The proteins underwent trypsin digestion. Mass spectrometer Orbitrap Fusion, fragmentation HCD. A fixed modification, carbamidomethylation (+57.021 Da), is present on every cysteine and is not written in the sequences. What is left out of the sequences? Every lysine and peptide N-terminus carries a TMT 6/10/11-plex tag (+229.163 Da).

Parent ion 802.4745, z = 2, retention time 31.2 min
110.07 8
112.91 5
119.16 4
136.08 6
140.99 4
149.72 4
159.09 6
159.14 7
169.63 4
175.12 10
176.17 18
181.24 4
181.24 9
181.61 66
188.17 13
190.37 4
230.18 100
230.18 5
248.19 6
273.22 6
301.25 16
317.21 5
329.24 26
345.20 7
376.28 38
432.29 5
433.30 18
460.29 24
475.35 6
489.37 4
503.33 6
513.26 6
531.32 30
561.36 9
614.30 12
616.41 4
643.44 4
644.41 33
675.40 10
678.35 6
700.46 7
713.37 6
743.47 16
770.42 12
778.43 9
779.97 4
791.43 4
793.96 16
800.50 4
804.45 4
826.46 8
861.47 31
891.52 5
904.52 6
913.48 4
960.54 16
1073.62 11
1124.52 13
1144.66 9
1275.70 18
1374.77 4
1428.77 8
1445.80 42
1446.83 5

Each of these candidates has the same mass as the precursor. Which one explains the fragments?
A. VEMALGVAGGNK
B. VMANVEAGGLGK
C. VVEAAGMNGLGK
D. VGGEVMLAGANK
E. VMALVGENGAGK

Answer: E

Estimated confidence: high
Fragment assignments: {"y1": 376.28, "y2": 433.30, "y4": 561.36, "y5": 675.40, "y6": 804.45, "y7": 861.47, "y8": 960.54, "y9": 1073.62, "y10": 1144.66, "y11": 1275.70, "b1": 329.24, "b2": 460.29, "b3": 531.32, "b4": 644.41, "b5": 743.47, "b6": 800.50, "a1": 301.25, "a2": 432.29, "a3": 503.33, "a4": 616.41, "parent-NH3²⁺": 793.96}